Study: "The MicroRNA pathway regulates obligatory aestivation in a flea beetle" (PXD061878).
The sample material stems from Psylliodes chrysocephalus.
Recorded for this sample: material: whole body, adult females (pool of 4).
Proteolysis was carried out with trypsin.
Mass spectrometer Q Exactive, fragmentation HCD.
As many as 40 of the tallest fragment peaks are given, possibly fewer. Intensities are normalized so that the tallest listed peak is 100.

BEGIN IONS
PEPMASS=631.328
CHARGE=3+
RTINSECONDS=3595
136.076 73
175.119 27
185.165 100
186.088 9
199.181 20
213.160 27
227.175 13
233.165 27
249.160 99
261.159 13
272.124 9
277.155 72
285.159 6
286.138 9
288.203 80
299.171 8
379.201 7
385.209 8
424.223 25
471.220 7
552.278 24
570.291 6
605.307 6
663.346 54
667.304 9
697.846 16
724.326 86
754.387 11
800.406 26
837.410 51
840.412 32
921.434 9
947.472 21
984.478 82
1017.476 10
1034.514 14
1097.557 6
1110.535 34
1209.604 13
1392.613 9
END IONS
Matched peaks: y(1) at 175.12 | y(2) at 288.20 | y(5) at 663.35 | y(6) at 800.41 | y(7) at 947.47 | y(8) at 1110.54 | y(9) at 1209.60 | y(9)++ at 605.31 | y(11)++ at 697.85 | y(12)++ at 754.39 | y(14)++ at 840.41 | b(2) at 213.16 | b(4) at 385.21 | a(2) at 185.17 | int(GQ) at 186.09 | int(VGD) at 272.12 | int(GDL) at 286.14 | int(LGQ) at 299.17 | imm Y at 136.08
Proposed sequence: LVGDLGQVYFHPYDLR, 0.99
Modifications: none; Elemental formula: C89H130N22O24; Calculated monoisotopic mass: 1890.9628 Da; Intensity explained: 49%; Protein match: NADH dehydrogenase [ubiquinone] 1 alpha subcomplex subunit 9, mitochondrial (PSYICH_LOCUS11014, A0A9P0GI26); Neutral mass: 1890.962 Da